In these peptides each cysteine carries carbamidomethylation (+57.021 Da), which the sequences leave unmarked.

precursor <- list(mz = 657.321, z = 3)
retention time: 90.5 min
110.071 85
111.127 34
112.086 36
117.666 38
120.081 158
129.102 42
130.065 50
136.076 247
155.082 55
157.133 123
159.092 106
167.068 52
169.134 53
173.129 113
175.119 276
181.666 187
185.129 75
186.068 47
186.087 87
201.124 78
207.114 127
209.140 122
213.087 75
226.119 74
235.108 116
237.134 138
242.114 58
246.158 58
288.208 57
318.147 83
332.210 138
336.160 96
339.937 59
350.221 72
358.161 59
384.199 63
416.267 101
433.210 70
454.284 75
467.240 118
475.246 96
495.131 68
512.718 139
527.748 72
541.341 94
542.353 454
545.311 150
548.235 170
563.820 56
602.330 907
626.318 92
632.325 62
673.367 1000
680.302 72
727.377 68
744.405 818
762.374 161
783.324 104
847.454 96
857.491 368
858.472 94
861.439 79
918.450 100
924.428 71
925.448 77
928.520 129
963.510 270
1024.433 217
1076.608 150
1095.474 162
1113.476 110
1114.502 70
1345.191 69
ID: YATVCGMTGTALAAGEQLR (prob. 99%)
Modified residues: only the fixed ones
Calculated mass: 1968.9397 Da
Intensity explained: 53%
Bonds covered: 12 of 18
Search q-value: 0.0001
Source protein: Protein translocase subunit SecA 2 (secA2, P9WGP3)
Protein positions: 407-425
Taxon: Mycobacterium tuberculosis
Observed mass: 1968.941 Da
Order taken from the database: Y1-A2, V4-M7, T8-T10
Identified fragments: immonium Y = 136.076 | int(AL-CO) = 157.133 | int(TV-CO) = 173.129 | y1+ = 175.119 | int(AL) = 185.129 | int(TV) = 201.124 | a2+ = 207.114 | b2+ = 235.108 | y2+ = 288.208 | b3-H2O+ = 318.147 | b3+ = 336.160 | y3+ = 416.267 | y4+ = 545.311 | y5+ = 602.330 | y6+ = 673.367 | y7-NH3+ = 727.377 | y7+ = 744.405 | b7+ = 783.324 | y8+ = 857.491 | y9+ = 928.520 | b10-H2O+ = 1024.433 | b11-H2O+ = 1095.474 | b11+ = 1113.476

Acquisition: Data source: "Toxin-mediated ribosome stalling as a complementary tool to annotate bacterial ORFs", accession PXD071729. The sample material stems from Mycobacterium tuberculosis H37Rv. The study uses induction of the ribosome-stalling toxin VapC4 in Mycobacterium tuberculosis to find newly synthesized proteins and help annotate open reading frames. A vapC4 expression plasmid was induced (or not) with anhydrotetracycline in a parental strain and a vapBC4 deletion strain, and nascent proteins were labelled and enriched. Enzymatic digestion was performed using trypsin. The measurements were made on Orbitrap Eclipse.